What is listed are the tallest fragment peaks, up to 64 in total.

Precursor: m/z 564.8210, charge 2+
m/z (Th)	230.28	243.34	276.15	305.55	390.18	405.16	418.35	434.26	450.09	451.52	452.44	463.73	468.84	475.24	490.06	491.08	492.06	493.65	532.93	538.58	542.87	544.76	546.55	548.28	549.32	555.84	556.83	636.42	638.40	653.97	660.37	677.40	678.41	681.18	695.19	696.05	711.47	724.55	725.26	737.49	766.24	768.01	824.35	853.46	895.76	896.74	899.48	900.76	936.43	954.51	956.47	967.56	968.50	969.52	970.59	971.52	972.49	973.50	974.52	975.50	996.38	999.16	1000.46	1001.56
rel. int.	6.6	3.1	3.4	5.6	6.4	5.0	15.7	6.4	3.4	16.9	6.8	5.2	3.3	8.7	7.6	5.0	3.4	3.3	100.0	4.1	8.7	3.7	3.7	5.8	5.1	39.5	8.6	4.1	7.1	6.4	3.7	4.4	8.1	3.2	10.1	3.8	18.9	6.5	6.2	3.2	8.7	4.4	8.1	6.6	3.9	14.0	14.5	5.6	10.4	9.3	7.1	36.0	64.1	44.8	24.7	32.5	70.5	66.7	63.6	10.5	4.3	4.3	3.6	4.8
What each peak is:
555.84 → precursor-18^2+
711.47 → y6
418.35 → b1
936.43 → b6-18
954.51 → b6
766.24 → b4
475.24 → b2
638.40 → b3
853.46 → b5
390.18 → a1
636.42 → y5-18
276.15 → y2
Shortlist:
1. [+304.2071]-IGYQSTR (prob. 90%)
Modifications: a TMTpro tag on the N-terminus; Formula: C43[13C]7H82N12[15N]2O15; Matched intensity: 15%; Bond coverage: 6 of 6; Protein: Arylamine N-acetyltransferase 2 (Nat2, P50295); Protein's organism: Mus musculus; Measured neutral mass: 1127.627 Da; Order not shown by the fragments: none

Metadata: The sample material stems from Mus musculus. Sample details: material: liver; mixed channels: liver from 8 mouse strains (129S1/SvImJ, A/J, C57BL/6J, CAST/EiJ, NOD/ShiLtJ, NZO/HlLtJ, PWK/PhJ, WSB/EiJ). Protein cleavage by trypsin. How were the spectra acquired? On Orbitrap Eclipse, using CID. Fragment m/z values are accurate only to about 0.5.